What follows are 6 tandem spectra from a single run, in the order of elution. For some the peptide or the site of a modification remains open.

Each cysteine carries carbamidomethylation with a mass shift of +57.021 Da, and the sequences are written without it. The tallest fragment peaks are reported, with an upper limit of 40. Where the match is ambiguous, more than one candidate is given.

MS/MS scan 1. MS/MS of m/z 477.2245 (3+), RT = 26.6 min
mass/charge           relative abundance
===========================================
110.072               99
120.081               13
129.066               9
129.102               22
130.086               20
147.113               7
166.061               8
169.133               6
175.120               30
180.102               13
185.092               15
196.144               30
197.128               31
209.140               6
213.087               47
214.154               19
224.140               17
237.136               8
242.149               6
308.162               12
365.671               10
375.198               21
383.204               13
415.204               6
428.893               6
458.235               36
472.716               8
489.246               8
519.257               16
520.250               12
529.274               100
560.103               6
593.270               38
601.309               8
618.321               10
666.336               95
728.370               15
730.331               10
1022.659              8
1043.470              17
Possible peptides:
- QLM[+15.9949]PDVHAM[+15.9949]AER - confident
Mods: oxidation on M3 and oxidation on M9
Formula: C58H96N18O20S2
Intensity explained: 60%
Identified fragments:
175.12,y1 +R
375.20,y3 +AE
593.27,y5 +AM[+15.9949]
730.33,y6 +H
365.67,y6 2+
415.20,y7 2+ +V
472.72,y8 2+ +D
242.15,b2 +QL
458.24,y4-CH4SO
529.27,y5-CH4SO
666.34,y6-CH4SO
383.20,y7-CH4SO 2+
224.14,b2-H2O
214.15,a2
520.25,internal-PDVHA
110.07,H immonium

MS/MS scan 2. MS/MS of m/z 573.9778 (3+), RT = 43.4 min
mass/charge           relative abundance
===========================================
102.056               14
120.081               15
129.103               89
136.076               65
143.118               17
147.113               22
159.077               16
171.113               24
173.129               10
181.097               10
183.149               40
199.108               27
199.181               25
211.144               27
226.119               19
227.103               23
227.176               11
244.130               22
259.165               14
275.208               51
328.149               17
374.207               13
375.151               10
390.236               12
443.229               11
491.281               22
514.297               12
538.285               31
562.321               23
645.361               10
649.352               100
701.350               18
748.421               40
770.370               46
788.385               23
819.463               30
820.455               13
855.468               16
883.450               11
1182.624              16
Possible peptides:
- TPEPIYSLAVSATDKK - confident
Mods: none
Formula: C77H126N18O26
Intensity explained: 84%
Protein: Elongation factor G (TPE_1984, S6A120)
Residues: 395-410
Identified fragments:
147.11,y1 +K
275.21,y2 +K
390.24,y3 +D
491.28,y4 +T
562.32,y5 +A
649.35,y6 +S
748.42,y7 +V
819.46,y8 +A
1182.62,y11 +YSL
199.11,b2 +TP
328.15,b3 +E
538.29,b5 +PI
701.35,b6 +Y
788.39,b7 +S
129.10,y1-H2O
181.10,b2-H2O
770.37,b7-H2O
883.45,b8-H2O
171.11,a2
159.08,internal-SA
183.15,internal-PI-CO
211.14,internal-PI
227.10,internal-PE
244.13,internal-DK
374.21,internal-PIY
375.15,internal-SATD
645.36,internal-PIYSLA
102.06,E immonium
136.08,Y immonium

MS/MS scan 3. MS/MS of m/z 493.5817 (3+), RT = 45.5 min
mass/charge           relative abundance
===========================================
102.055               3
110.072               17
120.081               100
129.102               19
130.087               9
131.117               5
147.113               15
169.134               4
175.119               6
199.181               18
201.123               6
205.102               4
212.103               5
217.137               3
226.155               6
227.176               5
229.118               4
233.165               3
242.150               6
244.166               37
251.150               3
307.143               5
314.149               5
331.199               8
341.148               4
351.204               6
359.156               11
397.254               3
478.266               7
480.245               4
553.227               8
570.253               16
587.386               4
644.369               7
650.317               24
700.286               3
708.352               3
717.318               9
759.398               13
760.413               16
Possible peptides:
- GSFHTGALDLEGFK - probable
Mods: none
Formula: C67H99N17O21
Intensity explained: 42%
Protein: Thioredoxin (TPE_1980, S6A8U8)
Residues: 183-196
Identified fragments:
147.11,y1 +K
351.20,y3 +GF
480.25,y4 +E
708.35,y6 +DL
129.10,y1-H2O
130.09,y1-NH3
242.15,internal-GAL
102.06,E immonium
110.07,H immonium
120.08,F immonium
Likely co-fragmented peptide: KDDPNFLGDFSPK, charge 3, m/z 493.91; its peaks: y2 244.17, y3 331.20, b3 359.16, y4 478.27, b5 570.25, y6 650.32, b6 717.32

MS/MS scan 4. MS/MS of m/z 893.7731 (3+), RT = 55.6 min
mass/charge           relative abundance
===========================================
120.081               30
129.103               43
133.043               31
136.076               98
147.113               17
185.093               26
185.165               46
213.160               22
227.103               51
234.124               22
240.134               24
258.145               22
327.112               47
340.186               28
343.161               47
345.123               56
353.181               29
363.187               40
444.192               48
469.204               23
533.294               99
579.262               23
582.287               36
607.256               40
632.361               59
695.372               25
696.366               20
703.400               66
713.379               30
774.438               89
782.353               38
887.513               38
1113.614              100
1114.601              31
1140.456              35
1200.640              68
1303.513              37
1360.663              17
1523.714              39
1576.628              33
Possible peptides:
- EKNDIIPSCVYCSPEIAAVGLSEK - confident
Mods: only the fixed ones
Formula: C115H187N29O40S2
Intensity explained: 79%
Protein: Dihydrolipoyl dehydrogenase (lpdA, S5ZZX2)
Residues: 326-349
Identified fragments:
147.11,y1 +K
363.19,y3 +SE
533.29,y5 +GL
632.36,y6 +V
703.40,y7 +A
774.44,y8 +A
887.51,y9 +I
1113.61,y11 +PE
1200.64,y12 +S
1360.66,y13 +C
1523.71,y14 +Y
258.15,b2 +EK
713.38,b6
129.10,y1-H2O
240.13,b2-H2O
469.20,b4-H2O
582.29,b5-H2O
695.37,b6-H2O
696.37,b6-NH3
185.09,internal-PS
227.10,internal-PE
327.11,internal-PSC-H2O
340.19,internal-PEI
343.16,internal-NDI
345.12,internal-PSC
444.19,internal-PSCV
607.26,internal-PSCVY
133.04,C(cam) immonium
136.08,Y immonium

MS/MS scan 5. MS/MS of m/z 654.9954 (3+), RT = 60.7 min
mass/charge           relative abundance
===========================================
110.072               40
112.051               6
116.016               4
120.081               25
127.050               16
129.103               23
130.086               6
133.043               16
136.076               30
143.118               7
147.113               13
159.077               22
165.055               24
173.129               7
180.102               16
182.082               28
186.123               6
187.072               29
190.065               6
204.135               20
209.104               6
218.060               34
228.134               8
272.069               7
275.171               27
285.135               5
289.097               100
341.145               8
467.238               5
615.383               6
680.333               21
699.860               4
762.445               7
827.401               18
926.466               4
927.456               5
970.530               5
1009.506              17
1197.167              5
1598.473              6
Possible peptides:
- CGAVLMVDM[+15.9949]AHFAGLVAGK - possible
- CGAVLM[+15.9949]VDMAHFAGLVAGK - possible
Localization is not certain.
Identified fragments (first sequence):
147.11,y1 +K
204.14,y2 +G
275.17,y3 +A
615.38,y7
762.45,y8 +F
218.06,b2 +CG
289.10,b3 +A
129.10,y1-H2O
130.09,y1-NH3
186.12,y2-H2O
133.04,a1
190.07,a2
209.10,internal-AH
228.13,internal-GAV
285.14,internal-HF
110.07,H immonium
120.08,F immonium

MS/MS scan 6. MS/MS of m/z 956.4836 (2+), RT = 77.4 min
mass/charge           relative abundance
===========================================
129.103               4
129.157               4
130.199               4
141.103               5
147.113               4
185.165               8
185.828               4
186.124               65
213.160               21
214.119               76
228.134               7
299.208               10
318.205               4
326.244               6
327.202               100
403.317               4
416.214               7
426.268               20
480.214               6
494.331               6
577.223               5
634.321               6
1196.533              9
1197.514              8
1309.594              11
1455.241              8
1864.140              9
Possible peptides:
- NVLVLLTDMTNFADAM[+15.9949]K - likely
- NVLVLLTDM[+15.9949]TNFADAMK - unlikely
Localization is not certain.
Protein: V-type ATP synthase beta chain (atpB, S5ZNT7)
Residues: 231-247
Identified fragments (first sequence):
147.11,y1 +K
480.21,y4 +DAM[+15.9949]
214.12,b2 +NV
327.20,b3 +L
426.27,b4 +V
129.10,y1-H2O
416.21,y4-CH4SO
634.32,y6-CH4SO
1196.53,y11-CH4SO
186.12,a2
299.21,a3
185.17,internal-VL-CO
213.16,internal-VL
326.24,internal-LVL

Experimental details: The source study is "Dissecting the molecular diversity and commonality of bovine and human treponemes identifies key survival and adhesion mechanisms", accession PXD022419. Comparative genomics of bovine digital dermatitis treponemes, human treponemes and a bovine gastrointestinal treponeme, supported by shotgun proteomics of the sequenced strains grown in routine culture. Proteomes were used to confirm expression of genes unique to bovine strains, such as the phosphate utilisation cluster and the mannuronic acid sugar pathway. Conditions of this sample: organism: Treponema pedis; material: cell pellet. The proteins were cleaved with trypsin. The mass spectrometer used for acquisition was Q Exactive.